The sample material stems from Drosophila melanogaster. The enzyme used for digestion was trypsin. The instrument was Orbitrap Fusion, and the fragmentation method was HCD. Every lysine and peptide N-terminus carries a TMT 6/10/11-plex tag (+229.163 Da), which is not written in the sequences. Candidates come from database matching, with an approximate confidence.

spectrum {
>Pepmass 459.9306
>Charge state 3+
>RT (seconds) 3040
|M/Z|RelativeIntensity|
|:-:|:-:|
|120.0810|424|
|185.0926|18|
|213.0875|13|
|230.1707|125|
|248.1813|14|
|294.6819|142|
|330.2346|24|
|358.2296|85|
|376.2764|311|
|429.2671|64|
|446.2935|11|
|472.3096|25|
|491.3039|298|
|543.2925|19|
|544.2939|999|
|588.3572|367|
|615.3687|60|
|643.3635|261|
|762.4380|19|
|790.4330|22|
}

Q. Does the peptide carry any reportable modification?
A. No, nothing to report.

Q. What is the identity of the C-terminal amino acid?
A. That is lysine (K).

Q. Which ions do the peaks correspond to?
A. 376.2764: y1, 491.3039: y2, 588.3572: y3, 294.6819: y3++, 358.2296: b1, 429.2671: b2, 544.2939: b3, 643.3635: b4, 790.4330: b5, 330.2346: a1, 615.3687: a4, 762.4380: a5, 185.0926: int(PD-CO), 213.0875: int(PD), 120.0810: imm F, 230.1707: intact tag

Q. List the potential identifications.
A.
* QADVFPDK - 99%

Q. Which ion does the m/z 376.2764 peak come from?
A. The ion observed at m/z 376.2764 is y1. It represents the last residue (K), charge 1+.

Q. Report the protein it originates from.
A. Probable methylcrotonoyl-CoA carboxylase beta chain, mitochondrial (Mccc2, Q9V9A7), residues 180 to 187.

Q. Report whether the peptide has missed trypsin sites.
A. Count: 0.

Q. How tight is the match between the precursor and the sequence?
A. Compared with the calculated m/z (459.9308), the error amounts to -0.4 ppm.